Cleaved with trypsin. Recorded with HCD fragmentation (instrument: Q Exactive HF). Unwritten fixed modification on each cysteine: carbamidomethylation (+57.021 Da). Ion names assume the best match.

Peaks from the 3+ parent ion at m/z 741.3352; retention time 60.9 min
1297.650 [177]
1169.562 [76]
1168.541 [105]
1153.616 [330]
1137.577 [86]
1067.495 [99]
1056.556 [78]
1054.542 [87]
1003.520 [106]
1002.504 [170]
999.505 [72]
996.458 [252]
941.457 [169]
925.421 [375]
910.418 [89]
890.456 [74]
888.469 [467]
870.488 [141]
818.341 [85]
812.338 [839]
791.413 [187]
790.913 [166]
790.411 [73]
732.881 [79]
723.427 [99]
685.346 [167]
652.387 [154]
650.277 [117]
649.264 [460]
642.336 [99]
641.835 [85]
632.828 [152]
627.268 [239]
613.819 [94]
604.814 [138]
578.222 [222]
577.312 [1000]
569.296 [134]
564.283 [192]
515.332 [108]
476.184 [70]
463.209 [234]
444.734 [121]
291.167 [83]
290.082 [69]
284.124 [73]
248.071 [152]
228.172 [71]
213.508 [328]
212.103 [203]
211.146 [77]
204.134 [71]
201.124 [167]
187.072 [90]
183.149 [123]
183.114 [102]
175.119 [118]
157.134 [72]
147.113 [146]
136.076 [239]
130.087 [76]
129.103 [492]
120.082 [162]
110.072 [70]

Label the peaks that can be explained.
[(147.113, "y1"), (204.134, "y2"), (291.167, "y3"), (564.283, "y5"), (791.413, "y7"), (888.469, "y8"), (444.734, "y8++"), (1002.504, "y9"), (248.071, "b2"), (476.184, "b4"), (818.341, "b7"), (129.103, "y1-H2O"), (130.087, "y1-NH3"), (613.819, "y11-H2O++")]

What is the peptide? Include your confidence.
SCLDVNECELNPNICLSGK
Estimated confidence: almost certain
Likely also present: KVPEGAETEITAALYADQCR [z=3] - y1 175.119, b2 228.172, y3 463.209, y6 812.338, y7 925.421, b9 941.457, y8 996.458, b10 1054.542, y9 1067.495, y10 1168.541